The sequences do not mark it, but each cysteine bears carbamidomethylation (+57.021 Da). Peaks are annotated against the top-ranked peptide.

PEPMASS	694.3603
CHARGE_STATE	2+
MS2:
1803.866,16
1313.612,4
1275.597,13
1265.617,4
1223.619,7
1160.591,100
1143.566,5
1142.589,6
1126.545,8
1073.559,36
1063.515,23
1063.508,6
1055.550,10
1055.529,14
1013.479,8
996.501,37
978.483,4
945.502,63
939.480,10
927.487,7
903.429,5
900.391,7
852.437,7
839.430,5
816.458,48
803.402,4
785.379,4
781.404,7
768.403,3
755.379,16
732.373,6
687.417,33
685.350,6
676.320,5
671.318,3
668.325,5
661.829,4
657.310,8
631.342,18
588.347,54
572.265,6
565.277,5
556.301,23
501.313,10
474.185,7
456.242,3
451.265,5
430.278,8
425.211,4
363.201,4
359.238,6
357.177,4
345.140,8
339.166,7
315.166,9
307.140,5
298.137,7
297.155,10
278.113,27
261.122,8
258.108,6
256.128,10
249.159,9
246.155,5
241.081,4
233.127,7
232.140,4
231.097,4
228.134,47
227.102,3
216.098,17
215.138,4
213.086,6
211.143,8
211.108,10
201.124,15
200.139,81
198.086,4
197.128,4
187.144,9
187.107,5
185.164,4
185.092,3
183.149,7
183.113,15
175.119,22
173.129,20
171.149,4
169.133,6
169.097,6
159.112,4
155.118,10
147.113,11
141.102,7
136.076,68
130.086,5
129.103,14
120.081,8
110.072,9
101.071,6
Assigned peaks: 175.119 y1 +R; 246.155 y2 +A; 359.238 y3 +L; 430.278 y4 +A; 501.313 y5 +A; 588.347 y6 +S; 687.417 y7 +V; 816.458 y8 +E; 945.502 y9 +E; 1073.559 y10 +Q; 1160.591 y11 +S; 228.134 b2 +NL; 315.166 b3 +S; 572.265 b5 +QE; 927.487 y9-H2O; 1055.550 y10-H2O; 1143.566 y11-NH3; 211.108 b2-NH3; 297.155 b3-H2O; 298.137 b3-NH3; 425.211 b4-H2O; 200.139 a2; 685.350 precursor-H2O++; 159.112 internal VS-CO; 169.097 internal VS-H2O; 173.129 internal LS-CO; 183.113 internal LS-H2O; 187.107 internal VS; 198.086 internal SQ-H2O; 201.124 internal LS; 216.098 internal SQ; 258.108 internal QE; 345.140 internal SQE; 474.185 internal SQEE; 101.071 imm(Q)
Candidate: NLSQEEVSAALAR
Estimated confidence: confident
Modified residues: none; Elemental formula: C57H98N18O22; Share of listed intensity explained: 55%; Bond coverage: 11 of 12; Source protein: Peroxisomal membrane protein PEX14 (SMACR_06325, A0A8S9A0E7); Species: Sordaria macrospora; Neutral mass: 1386.706 Da

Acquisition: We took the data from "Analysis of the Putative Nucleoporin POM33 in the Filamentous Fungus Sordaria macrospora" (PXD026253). Sampled organism(s): Sordaria macrospora. Recorded for this sample: material: mycelium; medium: biomalt maize medium (BMM), liquid; time: 3 days growth; extract: anti-TagRFP-T pulldown, in-gel tryptic digest. Digested with trypsin. The experiment used Q Exactive HF as its mass spectrometer. Fragment m/z values are singly charged equivalents where a charge could be assigned, and as recorded otherwise.